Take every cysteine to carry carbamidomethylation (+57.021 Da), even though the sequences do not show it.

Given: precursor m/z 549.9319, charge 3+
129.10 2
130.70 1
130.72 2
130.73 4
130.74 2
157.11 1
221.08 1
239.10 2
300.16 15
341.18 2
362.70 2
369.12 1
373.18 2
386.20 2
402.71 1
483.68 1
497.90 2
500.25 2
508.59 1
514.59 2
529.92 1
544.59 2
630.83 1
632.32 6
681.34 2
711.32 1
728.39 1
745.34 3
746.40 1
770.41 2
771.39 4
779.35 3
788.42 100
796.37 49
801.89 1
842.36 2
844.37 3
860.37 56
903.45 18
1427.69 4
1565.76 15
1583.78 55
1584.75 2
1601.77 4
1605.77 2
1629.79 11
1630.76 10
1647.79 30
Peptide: [+42.0106]-M[+15.9949]QRRDDPAARMSR, about even, 60%
Assigned peaks:
129.10 2 n/a
130.70 1 n/a
130.72 2 n/a
130.73 4 n/a
130.74 2 n/a
157.11 1 y1-H2O
221.08 1 n/a
239.10 2 n/a
300.16 15 n/a
341.18 2 n/a
362.70 2 n/a
369.12 1 n/a
373.18 2 b5++
386.20 2 y7-NH3++
402.71 1 n/a
483.68 1 n/a
497.90 2 n/a
500.25 2 n/a
508.59 1 n/a
514.59 2 n/a
529.92 1 n/a
544.59 2 n/a
630.83 1 n/a
632.32 6 n/a
681.34 2 b5-CH4SO
711.32 1 n/a
728.39 1 n/a
745.34 3 b5
746.40 1 n/a
770.41 2 y7-H2O
771.39 4 y7-NH3
779.35 3 n/a
788.42 100 y7
796.37 49 b6-CH4SO
801.89 1 n/a
842.36 2 b6-H2O
844.37 3 n/a
860.37 56 b6
903.45 18 y8
1427.69 4 n/a
1565.76 15 n/a
1583.78 55 n/a
1584.75 2 n/a
1601.77 4 n/a
1605.77 2 n/a
1629.79 11 n/a
1630.76 10 n/a
1647.79 30 prec

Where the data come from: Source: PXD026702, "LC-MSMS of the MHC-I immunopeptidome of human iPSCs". Source species: Homo sapiens. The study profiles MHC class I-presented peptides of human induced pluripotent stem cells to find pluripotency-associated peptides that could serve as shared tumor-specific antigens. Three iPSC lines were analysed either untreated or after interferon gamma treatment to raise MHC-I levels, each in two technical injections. Keep in mind that nobody digested this sample with a protease before measuring it. Mass spectrometer used: Q Exactive HF.